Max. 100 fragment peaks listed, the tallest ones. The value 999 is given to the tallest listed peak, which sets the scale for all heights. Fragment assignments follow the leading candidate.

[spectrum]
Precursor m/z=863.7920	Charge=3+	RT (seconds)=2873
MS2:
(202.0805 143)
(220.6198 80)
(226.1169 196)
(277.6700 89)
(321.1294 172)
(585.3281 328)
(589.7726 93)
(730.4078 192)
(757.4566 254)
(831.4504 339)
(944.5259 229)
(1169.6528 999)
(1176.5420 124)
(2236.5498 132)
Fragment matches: 730.41 -> y7 | 831.45 -> y8 | 944.53 -> y9 | 1169.65 -> y11 | 585.33 -> y11^2+ | 202.08 -> b2 | 1176.54 -> b11-18 | 226.12 -> int PQ
Candidate: SNFSKPDLM(+15.99)ASLLPQLTGAENVLK
How sure: 60%
Neutral mass: 2588.354 Da

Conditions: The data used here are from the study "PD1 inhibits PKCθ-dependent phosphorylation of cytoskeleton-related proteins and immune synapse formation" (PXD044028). The sample was prepared from Homo sapiens. Conditions of this sample: material: primary CD4 T cells; extract: anti-PKCθ immunoprecipitation. Protease: trypsin.